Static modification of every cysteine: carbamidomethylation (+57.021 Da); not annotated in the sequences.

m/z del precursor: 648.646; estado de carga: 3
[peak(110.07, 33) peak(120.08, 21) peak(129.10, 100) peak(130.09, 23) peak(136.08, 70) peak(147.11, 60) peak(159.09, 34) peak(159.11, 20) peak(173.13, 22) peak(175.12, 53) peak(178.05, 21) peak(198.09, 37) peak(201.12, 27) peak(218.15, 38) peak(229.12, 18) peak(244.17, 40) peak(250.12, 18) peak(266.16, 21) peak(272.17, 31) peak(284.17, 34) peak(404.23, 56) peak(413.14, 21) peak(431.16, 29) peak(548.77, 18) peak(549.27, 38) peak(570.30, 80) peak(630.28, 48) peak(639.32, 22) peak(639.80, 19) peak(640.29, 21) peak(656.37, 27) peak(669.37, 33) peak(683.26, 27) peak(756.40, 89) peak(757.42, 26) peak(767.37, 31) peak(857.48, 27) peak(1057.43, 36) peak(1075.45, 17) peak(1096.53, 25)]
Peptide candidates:
1. LDYNHNSGSSLSVSAQHK, probability 90%
Mods: none; Cleavages seen: 7 of 17; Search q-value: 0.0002; Protein match: Tenecin 4 (G3XKR0); Measured neutral mass: 1942.916 Da; Residues whose order the peaks leave open: L1-D2, Y3-S10, S14-Q16
What each peak is: imm(H) = 110.07, y1-H2O = 129.10, y1-NH3 = 130.09, imm(Y) = 136.08, y1 = 147.11, a2 = 201.12, b2 = 229.12, y2 = 284.17, y5 = 570.30, y6 = 669.37, y7 = 756.40, b10-H2O = 1057.43, b10 = 1075.45

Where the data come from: Organism of origin: Tenebrio molitor. Sample details: material: ovary; time: 1 days post-eclosion. Enzymatic digestion was performed using trypsin. Spectra from Q Exactive HF, fragmentation method HCD.